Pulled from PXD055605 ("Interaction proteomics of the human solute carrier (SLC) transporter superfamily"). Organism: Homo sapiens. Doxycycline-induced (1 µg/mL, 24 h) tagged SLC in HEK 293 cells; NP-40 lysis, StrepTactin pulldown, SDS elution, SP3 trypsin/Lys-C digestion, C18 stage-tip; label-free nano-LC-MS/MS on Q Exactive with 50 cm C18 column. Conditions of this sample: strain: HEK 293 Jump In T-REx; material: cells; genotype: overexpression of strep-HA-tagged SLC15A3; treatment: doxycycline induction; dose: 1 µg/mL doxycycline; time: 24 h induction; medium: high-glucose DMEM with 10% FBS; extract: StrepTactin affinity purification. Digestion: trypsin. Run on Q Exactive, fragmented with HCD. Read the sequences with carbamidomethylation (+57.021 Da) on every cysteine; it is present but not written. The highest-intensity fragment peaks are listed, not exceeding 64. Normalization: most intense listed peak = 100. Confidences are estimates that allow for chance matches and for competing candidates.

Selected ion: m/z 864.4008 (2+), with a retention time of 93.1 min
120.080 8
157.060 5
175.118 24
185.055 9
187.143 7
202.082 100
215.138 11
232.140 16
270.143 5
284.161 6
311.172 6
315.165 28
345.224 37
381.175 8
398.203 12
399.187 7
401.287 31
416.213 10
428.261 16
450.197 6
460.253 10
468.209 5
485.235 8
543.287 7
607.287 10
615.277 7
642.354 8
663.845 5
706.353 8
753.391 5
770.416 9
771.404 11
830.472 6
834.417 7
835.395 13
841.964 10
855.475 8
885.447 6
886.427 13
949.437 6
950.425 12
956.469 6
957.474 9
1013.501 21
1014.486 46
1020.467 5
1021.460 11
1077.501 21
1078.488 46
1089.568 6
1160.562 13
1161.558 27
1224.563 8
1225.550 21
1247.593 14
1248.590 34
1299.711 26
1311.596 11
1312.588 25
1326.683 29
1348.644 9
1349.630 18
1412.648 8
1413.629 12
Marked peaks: y1 at 175.118, y2 at 232.140, y3 at 345.224, y4 at 460.253, y5 at 607.287, y6 at 706.353, y7 at 835.395, y8 at 950.425, y9 at 1021.460, y10 at 1078.488, y11 at 1225.550, y12 at 1312.588, y13 at 1413.629, b2 at 202.082, b3 at 315.165, b4 at 416.213, y5-CH4SO at 543.287, y6-CH4SO at 642.354, y8-CH4SO at 886.427, y10-CH4SO at 1014.486, y11-CH4SO at 1161.558, y12-CH4SO at 1248.590, y13-CH4SO at 1349.630, b2-NH3 at 185.055, b4-H2O at 398.203, b4-NH3 at 399.187, b5-H2O at 485.235, int LT-CO at 187.143, int LT at 215.138, imm F at 120.080
Peptide candidates: {"SNLTSFGADQ[Deamidated]VM[Oxidation]DLGR": "98%"}
Elemental formula: C71H114N20O28S; Monoisotopic mass: 1726.7832 Da; Precursor mass error: +2.2 ppm; Share of listed intensity explained: 63%; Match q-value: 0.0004; Protein: Solute carrier family 15 member 3 (SLC15A3, Q8IY34); Precursor neutral mass: 1726.787 Da